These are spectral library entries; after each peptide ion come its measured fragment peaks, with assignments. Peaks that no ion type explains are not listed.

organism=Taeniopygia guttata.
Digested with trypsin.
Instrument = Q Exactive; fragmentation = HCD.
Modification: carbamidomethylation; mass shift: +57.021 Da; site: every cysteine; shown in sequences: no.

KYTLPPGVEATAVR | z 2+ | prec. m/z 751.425
136.076	393 [Imm-Y]
175.119	782 [y1]
257.161	357 [y2-17]
264.170	509 [a2]
274.156	434 [b2-18]
292.166	879 [b2]
393.214	433 [b3]
478.303	1381 [a4]
488.287	739 [b4-18]
498.776	1305 [y10^2+]
506.297	1926 [b4]
517.308	355 [y5]
802.442	463 [y8]
899.495	1765 [y9]
978.542	358 [y10-18]
979.527	479 [y10-17]
996.547	10000 [y10]
1109.636	823 [y11]
1210.681	1372 [y12]
1373.743	529 [y13]
Match confidence: very strong, 99%

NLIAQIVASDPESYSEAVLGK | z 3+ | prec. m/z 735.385
171.113	2295 [internal VA]
185.129	1004 [internal IA]
185.165	1702 [internal IV-28]
186.123	1287 [y2-18]
199.108	3662 [internal PE-28]
199.180	2805 [internal LI-28]
200.104	2856 [internal AQ]
200.139	10000 [a2]
204.134	5581 [y2]
213.087	1322 [internal DP]
213.159	1475 [internal IV]
227.102	5688 [internal PE]
227.175	2595 [internal LI]
228.134	6582 [b2]
242.150	1254 [internal QI]
288.118	1225 [internal SEA]
296.125	1538 [internal PES-18]
313.188	4470 [internal IAQ]
314.134	2194 [internal PES]
317.218	5015 [y3]
324.191	1100 [b3-17]
341.219	7036 [b3]
412.254	3098 [b4]
416.286	1880 [y4]
426.272	1350 [internal LIAQ]
487.323	1527 [y5]
523.287	1025 [b5-17]
540.313	3154 [b5]
590.298	2561 [y11^2+]
616.364	1567 [y6]
636.374	1467 [b6-17]
653.398	4199 [b6]
703.399	4775 [y7]
752.465	1677 [b7]
866.464	3167 [y8]
953.493	6636 [y9]
1007.543	1130 [b10-18]
1082.540	2333 [y10]
1179.590	7017 [y11]
1381.649	1088 [y13]
1452.698	1316 [y14]
Match confidence: very strong, 99%